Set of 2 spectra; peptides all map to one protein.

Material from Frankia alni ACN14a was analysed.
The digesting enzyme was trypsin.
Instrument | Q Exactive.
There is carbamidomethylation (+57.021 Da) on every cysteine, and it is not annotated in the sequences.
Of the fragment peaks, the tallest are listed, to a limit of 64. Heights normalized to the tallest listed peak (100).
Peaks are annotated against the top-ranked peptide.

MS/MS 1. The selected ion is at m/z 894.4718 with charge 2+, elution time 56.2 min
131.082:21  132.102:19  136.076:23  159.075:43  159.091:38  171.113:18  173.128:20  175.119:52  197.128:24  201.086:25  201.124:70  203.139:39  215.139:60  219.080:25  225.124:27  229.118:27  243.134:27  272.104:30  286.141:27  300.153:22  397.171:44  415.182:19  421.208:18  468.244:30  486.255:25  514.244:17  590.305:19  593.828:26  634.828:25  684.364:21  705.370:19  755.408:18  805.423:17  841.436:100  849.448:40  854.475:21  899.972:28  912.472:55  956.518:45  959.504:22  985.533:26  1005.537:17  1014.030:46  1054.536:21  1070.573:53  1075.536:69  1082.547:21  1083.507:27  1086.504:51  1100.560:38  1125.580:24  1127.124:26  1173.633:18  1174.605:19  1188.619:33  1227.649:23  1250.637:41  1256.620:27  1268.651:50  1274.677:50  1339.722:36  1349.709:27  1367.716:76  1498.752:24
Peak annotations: 132.102 y1 +L | 203.139 y2 +A | 421.208 y4 +MS | 959.504 y9 | 1173.633 y11 +TL | 1274.677 y12 +T | 243.134 b2 +EL | 300.153 b3 +G | 415.182 b4 +D | 985.533 b9 | 1100.560 b10 +D | 1268.651 b12 +PA | 634.828 b12++ | 1367.716 b13 +V | 684.364 b13++ | 1498.752 b14 +M | 225.124 b2-H2O | 397.171 b4-H2O | 1082.547 b10-H2O | 590.305 b11-H2O++ | 1250.637 b12-H2O | 1349.709 b13-H2O | 215.139 a2 | 1339.722 a13 | 286.141 int LGD
Peptide call: ELGDVTTLRDPAVMSAL
Probability: 90%
Lower-ranked matches: none

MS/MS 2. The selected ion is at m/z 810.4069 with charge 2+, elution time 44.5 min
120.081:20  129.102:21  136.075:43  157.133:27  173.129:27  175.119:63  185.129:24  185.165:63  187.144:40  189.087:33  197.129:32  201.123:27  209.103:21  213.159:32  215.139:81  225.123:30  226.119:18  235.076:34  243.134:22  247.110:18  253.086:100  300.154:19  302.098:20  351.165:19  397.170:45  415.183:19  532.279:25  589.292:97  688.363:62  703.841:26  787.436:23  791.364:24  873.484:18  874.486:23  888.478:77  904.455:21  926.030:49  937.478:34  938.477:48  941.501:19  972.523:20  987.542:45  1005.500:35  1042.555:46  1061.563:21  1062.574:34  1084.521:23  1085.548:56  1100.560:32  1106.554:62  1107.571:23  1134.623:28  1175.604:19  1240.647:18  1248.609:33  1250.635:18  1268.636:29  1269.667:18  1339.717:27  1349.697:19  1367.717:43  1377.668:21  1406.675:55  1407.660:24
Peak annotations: 253.086 y2 +M[Oxidation]S | 791.364 y7 | 904.455 y8 +L | 1005.500 y9 +T | 1106.554 y10 +T | 1377.668 y13 +GDV | 243.134 b2 +EL | 300.154 b3 +G | 415.183 b4 +D | 1100.560 b10 | 1268.636 b12 +PA | 1367.717 b13 +V | 189.087 y2-CH4SO | 235.076 y2-H2O | 941.501 y9-CH4SO | 1042.555 y10-CH4SO | 225.123 b2-H2O | 397.170 b4-H2O | 1250.635 b12-H2O | 1349.697 b13-H2O | 215.139 a2 | 1240.647 a12 | 1339.717 a13
Peptide call: ELGDVTTLRDPAVM[Oxidation]S
Probability: 90%
Lower-ranked matches: none

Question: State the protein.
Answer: Acetate--CoA ligase (acs, Q0RDF8).

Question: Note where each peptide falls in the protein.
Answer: ELGDVTTLRDPAVMS (665-679), ELGDVTTLRDPAVMSAL (665-681).

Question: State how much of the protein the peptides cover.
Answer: 2%, that is 17 of 692 residues.